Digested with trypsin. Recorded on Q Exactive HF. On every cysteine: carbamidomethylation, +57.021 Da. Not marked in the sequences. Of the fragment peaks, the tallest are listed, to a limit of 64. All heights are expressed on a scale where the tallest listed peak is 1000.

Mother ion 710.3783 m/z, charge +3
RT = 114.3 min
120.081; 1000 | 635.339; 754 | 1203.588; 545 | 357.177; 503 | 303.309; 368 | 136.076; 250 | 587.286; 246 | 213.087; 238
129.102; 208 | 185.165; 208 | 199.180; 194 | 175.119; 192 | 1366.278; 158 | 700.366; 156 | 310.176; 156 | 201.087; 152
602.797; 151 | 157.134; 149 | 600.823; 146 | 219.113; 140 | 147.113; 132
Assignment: AADVVMILLPDENIPEVYK
Certainty: 0.90
Modifications: none
Formula: C97H157N21O30S
Precursor error: +0.2 ppm
Share of listed intensity explained: 53%
Bonds covered: 7 of 18
Fragment annotation:
- y5, 635.339
- y10, 1203.588
- b4, 357.177
- imm(Y), 136.076
- b6, 587.286
- int(PD), 213.087
- y1-H2O, 129.102
- b7, 700.366
- y2, 310.176
- y1, 147.113